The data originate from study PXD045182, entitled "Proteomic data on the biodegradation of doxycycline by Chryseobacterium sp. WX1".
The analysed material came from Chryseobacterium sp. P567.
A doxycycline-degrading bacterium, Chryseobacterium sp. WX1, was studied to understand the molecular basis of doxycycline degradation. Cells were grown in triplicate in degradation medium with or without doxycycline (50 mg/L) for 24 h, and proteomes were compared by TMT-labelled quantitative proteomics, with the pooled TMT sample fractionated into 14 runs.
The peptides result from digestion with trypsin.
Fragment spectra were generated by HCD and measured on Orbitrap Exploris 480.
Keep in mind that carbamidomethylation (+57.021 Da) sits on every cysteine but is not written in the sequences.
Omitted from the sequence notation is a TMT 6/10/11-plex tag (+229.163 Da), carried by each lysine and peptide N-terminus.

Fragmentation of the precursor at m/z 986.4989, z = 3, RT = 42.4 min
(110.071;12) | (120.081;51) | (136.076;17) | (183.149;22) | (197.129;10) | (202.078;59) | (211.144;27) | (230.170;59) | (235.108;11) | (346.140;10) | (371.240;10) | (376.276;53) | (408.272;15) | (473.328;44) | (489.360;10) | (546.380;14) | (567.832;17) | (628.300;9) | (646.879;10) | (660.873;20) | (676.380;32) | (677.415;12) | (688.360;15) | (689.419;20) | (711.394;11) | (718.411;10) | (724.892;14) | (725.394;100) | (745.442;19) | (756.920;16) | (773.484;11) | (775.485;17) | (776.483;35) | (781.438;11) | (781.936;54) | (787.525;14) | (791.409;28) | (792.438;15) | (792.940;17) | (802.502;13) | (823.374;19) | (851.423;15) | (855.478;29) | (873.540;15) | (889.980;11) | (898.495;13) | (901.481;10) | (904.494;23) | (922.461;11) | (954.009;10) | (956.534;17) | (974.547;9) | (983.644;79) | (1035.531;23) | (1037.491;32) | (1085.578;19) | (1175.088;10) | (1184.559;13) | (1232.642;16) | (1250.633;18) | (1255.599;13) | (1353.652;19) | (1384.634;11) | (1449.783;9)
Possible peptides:
  VFVNLADGNMVSQPANTWDIAFYR (confidence 60%)
Observed mass: 2956.475 Da
Marked peaks:
120.081 Imm-F
136.076 Imm-Y
230.170 whole tag
689.419 b4
802.502 b5
873.540 b6
1353.652 y11